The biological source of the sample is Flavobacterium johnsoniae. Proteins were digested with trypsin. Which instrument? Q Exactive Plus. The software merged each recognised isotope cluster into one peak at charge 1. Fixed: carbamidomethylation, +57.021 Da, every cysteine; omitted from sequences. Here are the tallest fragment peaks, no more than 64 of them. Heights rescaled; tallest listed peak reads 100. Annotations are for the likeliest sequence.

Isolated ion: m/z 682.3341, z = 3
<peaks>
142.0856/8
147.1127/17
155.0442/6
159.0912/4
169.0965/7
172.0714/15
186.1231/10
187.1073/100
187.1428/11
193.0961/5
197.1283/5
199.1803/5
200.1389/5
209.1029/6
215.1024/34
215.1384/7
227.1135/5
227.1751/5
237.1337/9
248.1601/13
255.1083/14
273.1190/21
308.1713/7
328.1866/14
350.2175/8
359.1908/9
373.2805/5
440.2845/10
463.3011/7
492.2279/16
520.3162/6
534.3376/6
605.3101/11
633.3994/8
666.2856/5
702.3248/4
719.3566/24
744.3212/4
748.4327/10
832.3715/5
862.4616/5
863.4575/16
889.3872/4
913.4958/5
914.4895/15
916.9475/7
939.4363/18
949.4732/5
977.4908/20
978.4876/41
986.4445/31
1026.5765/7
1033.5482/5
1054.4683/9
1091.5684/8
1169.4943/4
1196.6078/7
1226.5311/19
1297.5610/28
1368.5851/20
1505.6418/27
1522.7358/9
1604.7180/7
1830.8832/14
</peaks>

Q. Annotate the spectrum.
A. {"147.1127": "y1", "187.1073": "a2", "199.1803": "LI-CO internal", "209.1029": "HA internal", "215.1024": "b2", "227.1751": "LI internal", "237.1337": "VH internal", "248.1601": "y2", "308.1713": "VHA internal", "328.1866": "b3", "350.2175": "IVH internal", "359.1908": "y3-H2O", "463.3011": "LIVH internal", "492.2279": "y4", "605.3101": "y5", "702.3248": "y6-NH3", "719.3566": "y6", "744.3212": "y14-H2O++", "748.4327": "b7", "939.4363": "y8", "1054.4683": "y9", "1169.4943": "y10", "1297.5610": "y12", "1368.5851": "y13", "1505.6418": "y14", "1604.7180": "y15", "1830.8832": "y17"}

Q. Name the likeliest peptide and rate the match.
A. DVLIVHAAGN[Deamidated]DGYNIDETK, 0.98

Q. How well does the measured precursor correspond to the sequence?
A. From the calculated m/z, 682.3322, an error of +2.7 ppm follows.

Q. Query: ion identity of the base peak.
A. It is a2 at m/z 187.1073: the first 2 residues (DV), charge 1+, minus CO.

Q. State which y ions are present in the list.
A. y1, y2, y4, y5, y6, y8, y9, y10, y12, y13, y14, y15 and y17.